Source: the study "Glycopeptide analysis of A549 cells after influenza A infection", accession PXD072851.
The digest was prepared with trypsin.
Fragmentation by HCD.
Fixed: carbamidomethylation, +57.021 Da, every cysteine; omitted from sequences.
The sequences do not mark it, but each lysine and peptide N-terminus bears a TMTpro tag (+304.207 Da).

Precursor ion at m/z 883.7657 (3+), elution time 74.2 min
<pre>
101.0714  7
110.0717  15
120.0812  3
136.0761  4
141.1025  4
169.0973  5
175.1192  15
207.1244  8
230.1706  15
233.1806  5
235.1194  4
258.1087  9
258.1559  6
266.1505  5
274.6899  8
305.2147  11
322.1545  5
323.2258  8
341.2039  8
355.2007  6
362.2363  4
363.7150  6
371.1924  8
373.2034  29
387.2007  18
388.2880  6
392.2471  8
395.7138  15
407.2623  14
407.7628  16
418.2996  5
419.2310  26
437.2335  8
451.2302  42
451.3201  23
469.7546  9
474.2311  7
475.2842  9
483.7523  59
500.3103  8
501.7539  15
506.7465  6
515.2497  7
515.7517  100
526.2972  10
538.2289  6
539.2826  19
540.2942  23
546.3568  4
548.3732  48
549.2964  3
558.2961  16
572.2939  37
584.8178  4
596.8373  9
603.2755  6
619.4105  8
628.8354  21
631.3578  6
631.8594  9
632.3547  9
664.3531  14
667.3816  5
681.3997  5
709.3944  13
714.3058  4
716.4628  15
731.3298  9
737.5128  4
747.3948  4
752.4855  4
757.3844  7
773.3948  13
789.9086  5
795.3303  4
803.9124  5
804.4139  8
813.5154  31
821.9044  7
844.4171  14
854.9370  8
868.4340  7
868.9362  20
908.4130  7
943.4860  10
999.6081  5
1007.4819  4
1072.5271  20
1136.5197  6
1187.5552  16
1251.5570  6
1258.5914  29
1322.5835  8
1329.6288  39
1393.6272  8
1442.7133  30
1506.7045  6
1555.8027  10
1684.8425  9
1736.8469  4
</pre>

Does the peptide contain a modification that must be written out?
Yes - oxidation on M2 and oxidation on M19.

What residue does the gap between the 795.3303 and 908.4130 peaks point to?
Gap 113.0827: leucine or isoleucine (L/I), residue mass 113.0841.

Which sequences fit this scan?
- SM(+15.99)PHQEILAADEVLQESEM(+15.99)R (confidence 0.99)

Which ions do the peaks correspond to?
  101.0714 Q immonium
  110.0717 H immonium
  175.1192 y1
  258.1087 internal AAD
  258.1559 y2-CH4SO
  305.2147 cleaved tag
  322.1545 y2
  371.1924 internal QEI
  387.2007 b4²⁺
  392.2471 b1
  451.2302 b5²⁺
  474.2311 y4-CH4SO
  475.2842 b2-CH4SO
  506.7465 b6-H2O²⁺
  515.7517 b6²⁺
  538.2289 y4
  539.2826 b2
  572.2939 b7²⁺
  603.2755 y5-CH4SO
  628.8354 b8²⁺
  664.3531 b9²⁺
  709.3944 b4-CH4SO
  731.3298 y6-CH4SO
  757.3844 b11²⁺
  773.3948 b4
  795.3303 y6
  821.9044 b12²⁺
  844.4171 y7-CH4SO
  908.4130 y7
  943.4860 y8-CH4SO
  1007.4819 y8
  1072.5271 y9-CH4SO
  1136.5197 y9
  1187.5552 y10-CH4SO
  1251.5570 y10
  1258.5914 y11-CH4SO
  1322.5835 y11
  1329.6288 y12-CH4SO
  1393.6272 y12
  1442.7133 y13-CH4SO
  1506.7045 y13
  1555.8027 y14-CH4SO
  1684.8425 y15-CH4SO

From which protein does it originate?
Zinc finger protein 148 (ZNF148, Q9UQR1, Homo sapiens), residues 51 to 70.

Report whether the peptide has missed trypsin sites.
There are none.

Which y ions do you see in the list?
y1, y2, y4, y6, y7, y8, y9, y10, y11, y12 and y13.

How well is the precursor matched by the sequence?
By calculation the m/z is 883.7655, which means an error of +0.2 ppm.